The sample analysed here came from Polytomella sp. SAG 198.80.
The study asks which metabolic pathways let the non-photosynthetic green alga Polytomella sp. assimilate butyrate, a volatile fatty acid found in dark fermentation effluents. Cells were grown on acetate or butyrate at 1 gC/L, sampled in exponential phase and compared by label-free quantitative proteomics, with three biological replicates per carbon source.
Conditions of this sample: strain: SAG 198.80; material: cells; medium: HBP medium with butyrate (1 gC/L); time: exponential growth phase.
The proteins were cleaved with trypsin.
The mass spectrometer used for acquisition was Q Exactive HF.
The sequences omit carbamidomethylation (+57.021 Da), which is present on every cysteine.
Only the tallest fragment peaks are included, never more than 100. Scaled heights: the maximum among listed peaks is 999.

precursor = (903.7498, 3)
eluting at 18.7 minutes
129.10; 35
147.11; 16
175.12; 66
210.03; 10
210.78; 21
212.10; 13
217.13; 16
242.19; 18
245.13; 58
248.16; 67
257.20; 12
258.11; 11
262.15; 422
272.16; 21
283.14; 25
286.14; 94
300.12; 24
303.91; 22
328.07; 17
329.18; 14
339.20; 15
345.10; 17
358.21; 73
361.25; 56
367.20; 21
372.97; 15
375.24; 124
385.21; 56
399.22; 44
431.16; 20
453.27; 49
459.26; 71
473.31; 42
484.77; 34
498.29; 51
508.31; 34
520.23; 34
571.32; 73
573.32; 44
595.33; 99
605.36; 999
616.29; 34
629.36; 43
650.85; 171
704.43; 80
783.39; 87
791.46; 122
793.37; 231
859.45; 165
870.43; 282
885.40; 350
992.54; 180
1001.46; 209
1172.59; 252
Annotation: [(129.10, "b2²⁺"), (147.11, "y1"), (212.10, "internal NP"), (217.13, "internal PF-CO"), (245.13, "internal PF"), (248.16, "y2"), (257.20, "b2"), (258.11, "internal QE"), (300.12, "internal PDS"), (345.10, "internal DDN"), (358.21, "internal PFI"), (361.25, "y3"), (431.16, "internal PDSM"), (508.31, "y4"), (571.32, "b5"), (605.36, "y5"), (704.43, "y6"), (783.39, "b7"), (791.46, "y7"), (870.43, "b8"), (992.54, "y9"), (1001.46, "b9")]
Match: KKAENPDSMQEDDNDSNSVPFITK (99%)
Mods: none; Elemental formula: C112H177N31O45S; Theoretical neutral mass: 2708.2236 Da; Mass error: +1.5 ppm; Explained intensity: 48%; Backbone bonds with an ion: 13 of 23; Precursor neutral mass: 2708.228 Da